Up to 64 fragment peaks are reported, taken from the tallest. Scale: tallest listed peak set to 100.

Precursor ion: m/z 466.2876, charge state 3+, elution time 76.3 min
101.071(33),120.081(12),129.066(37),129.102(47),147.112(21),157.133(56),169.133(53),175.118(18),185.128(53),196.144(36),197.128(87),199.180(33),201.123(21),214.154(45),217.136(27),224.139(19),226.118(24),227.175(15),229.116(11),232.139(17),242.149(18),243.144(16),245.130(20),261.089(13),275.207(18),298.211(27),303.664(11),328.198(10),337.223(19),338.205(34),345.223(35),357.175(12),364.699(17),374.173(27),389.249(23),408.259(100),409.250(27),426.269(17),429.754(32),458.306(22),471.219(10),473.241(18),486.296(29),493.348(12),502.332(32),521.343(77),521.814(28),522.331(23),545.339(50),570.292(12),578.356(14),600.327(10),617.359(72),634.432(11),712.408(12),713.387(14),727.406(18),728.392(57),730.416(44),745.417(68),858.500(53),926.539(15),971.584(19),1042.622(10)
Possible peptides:
1. QILALLQDLNKK: 99%
Modified residues: none
Formula: C63H113N17O18
Monoisotopic mass: 1395.8449 Da
Source protein: Methionine import ATP-binding protein MetN (metN, Q93DA2)
Position in protein: 187-198
Species: Streptococcus mutans
Observed mass: 1395.841 Da
What each peak is:
mz,ion
408.259,b4-H2O
521.343,b5-H2O
617.359,y5
745.417,y6
728.392,y6-NH3
157.133,internal LA-CO
185.128,internal LA
858.500,y7
129.102,y1-H2O
214.154,a2
338.205,b3-NH3
101.071,a1
199.180,internal IL-CO
502.332,y4
429.754,y7^2+
486.296,y8^2+
521.814,y9^2+
298.211,internal ILA
389.249,y3
522.331,b5-NH3
147.112,y1
201.123,internal DL-CO
337.223,b3-H2O
971.584,y8
224.139,b2-H2O
242.149,b2
727.406,y6-H2O
275.207,y2
426.269,b4
364.699,y6-NH3^2+
243.144,internal NK
227.175,internal IL
578.356,y10^2+
357.175,internal LQD
229.116,internal DL
634.432,b6-H2O
1042.622,y9
471.219,internal QDLN
600.327,y5-NH3
Looks chimeric with: IMEVPVGQSLIGR (3+, m/z 466.93): y1 175.118, y2 232.139, b2 245.130, y3 345.223, b3 374.173, y4 458.306, b4 473.241, y5 545.339, b5 570.292, y7 730.416, y9 926.539

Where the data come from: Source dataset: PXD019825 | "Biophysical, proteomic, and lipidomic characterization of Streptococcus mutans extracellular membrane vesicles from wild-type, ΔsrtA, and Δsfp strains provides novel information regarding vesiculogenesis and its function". The sample was sourced from Streptococcus mutans serotype C. Sample conditions: material: cytoplasmic membrane; medium: Terleckyj defined medium; genotype: wild type. The digest was prepared with trypsin. Measurements were performed with Q Exactive HF as the instrument.